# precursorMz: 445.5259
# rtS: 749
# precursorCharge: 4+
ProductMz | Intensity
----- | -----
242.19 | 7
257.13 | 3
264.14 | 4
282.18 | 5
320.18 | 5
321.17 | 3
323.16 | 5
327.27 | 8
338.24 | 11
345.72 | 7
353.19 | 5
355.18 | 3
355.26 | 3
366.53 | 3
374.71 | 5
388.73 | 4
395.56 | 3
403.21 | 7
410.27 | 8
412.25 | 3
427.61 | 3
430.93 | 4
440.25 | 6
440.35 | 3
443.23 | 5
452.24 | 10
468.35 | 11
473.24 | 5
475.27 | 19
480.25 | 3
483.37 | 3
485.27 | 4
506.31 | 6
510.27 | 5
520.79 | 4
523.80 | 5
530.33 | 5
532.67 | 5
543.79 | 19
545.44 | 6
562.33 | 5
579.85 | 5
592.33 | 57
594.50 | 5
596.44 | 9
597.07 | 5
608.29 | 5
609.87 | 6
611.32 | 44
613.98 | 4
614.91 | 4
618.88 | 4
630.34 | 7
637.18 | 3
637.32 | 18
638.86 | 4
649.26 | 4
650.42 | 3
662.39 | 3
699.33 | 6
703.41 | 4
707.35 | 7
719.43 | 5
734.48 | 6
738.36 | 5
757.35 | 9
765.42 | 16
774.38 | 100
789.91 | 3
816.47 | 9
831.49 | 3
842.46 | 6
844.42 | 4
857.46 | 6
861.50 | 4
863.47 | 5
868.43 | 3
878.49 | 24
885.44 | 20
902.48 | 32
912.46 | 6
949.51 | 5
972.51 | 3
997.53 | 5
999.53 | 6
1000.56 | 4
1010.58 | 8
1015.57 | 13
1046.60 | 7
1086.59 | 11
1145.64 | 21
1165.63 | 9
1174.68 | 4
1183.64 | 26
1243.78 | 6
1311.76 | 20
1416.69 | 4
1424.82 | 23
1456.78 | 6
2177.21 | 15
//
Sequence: KLILKPAIKYTRPTH (99%)
PTMs: none
Calculated mass: 1778.0931 Da
Mass error: -10.4 ppm
Intensity explained: 51%
Ion assignments: 242.19 is b2; 257.13 is y2; 282.18 is internal PAI; 327.27 is a3; 338.24 is b3-NH3; 355.26 is b3; 410.27 is internal LKPA; 443.23 is y7-NH3++; 468.35 is b4; 510.27 is y4; 543.79 is y9++; 592.33 is y10++; 596.44 is b5; 611.32 is y5; 757.35 is y6-NH3; 774.38 is y6; 885.44 is y7-NH3; 902.48 is y7; 997.53 is y8-H2O; 1015.57 is y8; 1086.59 is y9; 1165.63 is y10-H2O; 1183.64 is y10; 1311.76 is y11; 1424.82 is y12

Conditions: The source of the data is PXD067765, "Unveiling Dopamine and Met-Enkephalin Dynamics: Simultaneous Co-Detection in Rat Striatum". Sample origin: Rattus norvegicus. Fast-scan cyclic voltammetry at carbon microelectrodes was used to co-detect dopamine and met-enkephalin release in rat striatal slices under electrical stimulation of varying parameters. Peptides released from slices were captured on C18 microbeads and analysed by mass spectrometry to validate the enkephalin signals. Experimental condition: material: striatal slice releasate; extract: C18 microbead capture. The experiment did not involve protease digestion of the sample. The instrument was timsTOF Pro 2.